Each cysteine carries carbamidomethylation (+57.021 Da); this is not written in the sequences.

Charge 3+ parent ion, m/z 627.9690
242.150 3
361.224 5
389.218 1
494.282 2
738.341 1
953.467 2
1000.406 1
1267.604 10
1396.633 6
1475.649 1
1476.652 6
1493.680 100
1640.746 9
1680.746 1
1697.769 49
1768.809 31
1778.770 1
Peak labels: y3 +YRR = 494.28; y7 = 953.47; y11 = 1396.63; y12 +P = 1493.68; y13 +F = 1640.75; y14 +G = 1697.77; y15 +A = 1768.81; b3 +IAG = 242.15; b4 +F = 389.22; y12-H2O = 1475.65; y12-NH3 = 1476.65; y12-H2O++ = 738.34; y14-NH3 = 1680.75; a4 = 361.22
Matches: {"IAGFPEGQEAWSDYRR": "confident, 99%"}
Modified residues: none
Elemental formula: C84H120N24O26
Intensity explained: 95%
Bonds covered: 7 of 15
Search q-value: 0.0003
Protein match: Susd and RagB outer membrane lipoprotein (SAMN05444388_10227, A0A1M5IBB6)
Cleavage: one end was not made by the enzyme

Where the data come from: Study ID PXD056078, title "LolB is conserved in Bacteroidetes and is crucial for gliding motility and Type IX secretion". Sample origin: Flavobacterium johnsoniae. Cleaved with trypsin. Instrument: timsTOF Pro.